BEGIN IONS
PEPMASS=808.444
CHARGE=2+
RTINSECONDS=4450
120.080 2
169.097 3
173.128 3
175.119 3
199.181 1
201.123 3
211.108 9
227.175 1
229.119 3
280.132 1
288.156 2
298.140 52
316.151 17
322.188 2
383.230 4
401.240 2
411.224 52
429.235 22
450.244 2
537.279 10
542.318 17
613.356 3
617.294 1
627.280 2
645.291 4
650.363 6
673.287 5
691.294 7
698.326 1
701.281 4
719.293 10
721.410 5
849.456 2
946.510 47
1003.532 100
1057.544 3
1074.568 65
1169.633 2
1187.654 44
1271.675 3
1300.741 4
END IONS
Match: (ac)-SVSILAGPQALSQFR
Certainty: 0.99
Modified residues: acetylation on the N-terminus | Molecular formula: C72H118N20O22 | Calculated monoisotopic mass: 1614.8730 Da | Explained intensity: 90% | Bonds covered: 12 of 14 | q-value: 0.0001 | Measured neutral mass: 1614.873 Da | Residues whose order the peaks leave open: S1-V2, Q9-A10
Fragment matches: 120.080 -> immonium F, 175.119 -> y1, 199.181 -> int(IL-28), 201.123 -> a2, 211.108 -> b2-18, 227.175 -> int(IL), 229.119 -> b2, 288.156 -> a3, 298.140 -> b3-18, 316.151 -> b3, 322.188 -> y2, 401.240 -> a4, 411.224 -> b4-18, 429.235 -> b4, 450.244 -> y3, 537.279 -> y4, 542.318 -> b5, 613.356 -> b6, 650.363 -> y5, 849.456 -> y7, 946.510 -> y8, 1003.532 -> y9, 1057.544 -> y10-17, 1074.568 -> y10, 1169.633 -> y11-18, 1187.654 -> y11, 1300.741 -> y12

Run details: Digestion was done with trypsin.